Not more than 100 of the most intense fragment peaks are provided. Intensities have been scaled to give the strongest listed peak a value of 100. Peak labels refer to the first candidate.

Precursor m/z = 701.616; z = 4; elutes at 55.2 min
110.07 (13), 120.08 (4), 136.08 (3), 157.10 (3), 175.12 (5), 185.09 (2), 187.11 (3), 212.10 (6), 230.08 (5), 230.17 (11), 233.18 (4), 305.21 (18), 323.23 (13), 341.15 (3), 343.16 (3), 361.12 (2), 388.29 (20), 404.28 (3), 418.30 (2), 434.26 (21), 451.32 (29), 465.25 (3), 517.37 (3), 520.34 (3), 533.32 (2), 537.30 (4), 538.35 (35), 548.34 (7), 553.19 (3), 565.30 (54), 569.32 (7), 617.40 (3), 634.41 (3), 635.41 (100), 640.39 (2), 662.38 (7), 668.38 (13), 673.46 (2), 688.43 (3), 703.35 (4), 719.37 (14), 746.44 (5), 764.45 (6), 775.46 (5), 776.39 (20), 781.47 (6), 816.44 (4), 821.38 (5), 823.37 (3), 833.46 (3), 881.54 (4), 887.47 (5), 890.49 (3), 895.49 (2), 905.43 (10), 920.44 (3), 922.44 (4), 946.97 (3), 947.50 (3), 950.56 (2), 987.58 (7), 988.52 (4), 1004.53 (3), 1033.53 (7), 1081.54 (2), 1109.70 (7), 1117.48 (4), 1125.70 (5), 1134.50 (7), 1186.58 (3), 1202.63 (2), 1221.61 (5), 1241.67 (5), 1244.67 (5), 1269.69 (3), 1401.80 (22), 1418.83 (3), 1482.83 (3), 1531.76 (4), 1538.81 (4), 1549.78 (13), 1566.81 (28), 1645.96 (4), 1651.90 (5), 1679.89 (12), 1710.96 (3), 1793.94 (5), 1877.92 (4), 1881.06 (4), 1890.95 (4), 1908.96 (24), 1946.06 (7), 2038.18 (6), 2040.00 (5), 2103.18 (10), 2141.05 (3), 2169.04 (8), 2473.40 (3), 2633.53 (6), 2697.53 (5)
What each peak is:
157.10,internal PS-CO
185.09,internal PS
212.10,internal PN
230.08,internal ND
305.21,intact tag
341.15,internal PNE
343.16,internal LND
361.12,internal NDM
434.26,b1
451.32,y1
520.34,y2-H2O
537.30,a2
538.35,y2
548.34,internal DK[TMTpro]
565.30,b2
617.40,y3-H2O
635.41,y3
662.38,internal NDK[TMTpro]
746.44,y4-H2O
764.45,y4
775.46,internal NDK[TMTpro]L
776.39,b4
895.49,y5
905.43,b5
1117.48,b7-NH3
1134.50,b7
1538.81,a8
1549.78,b8-NH3
1566.81,b8
1651.90,a9
1679.89,b9
1793.94,b10
1890.95,b11-H2O
1908.96,b11
2040.00,b12
2141.05,a13
2169.04,b13
Likeliest peptide: [TMTpro]-EMPNENDK[TMTpro]LNDMEPSK[TMTpro]
Match confidence: 0.99
Lower-ranked matches: none
Mods: a TMTpro tag on the N-terminus, a TMTpro tag on K8 and a TMTpro tag on K16 | Formula: C100[13C]21H198N24[15N]6O40S2 | Monoisotopic mass: 2802.4350 Da | Share of listed intensity explained: 59% | Bond coverage: 13 of 15 | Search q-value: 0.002 | From protein: Vesicle-associated membrane protein-associated protein A (Vapa, Q9Z270) | Organism: Rattus norvegicus | Measured neutral mass: 2802.435 Da

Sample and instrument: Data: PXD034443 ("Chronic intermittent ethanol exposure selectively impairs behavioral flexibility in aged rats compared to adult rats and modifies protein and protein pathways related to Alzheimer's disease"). The sample was taken from Rattus norvegicus. Conditions of this sample: material: hippocampus; time: young adult (8 weeks old at start); tmt mix: ethanol gavage and water gavage rats; fraction: 17. Digestion was done with trypsin. Run on Q Exactive HF.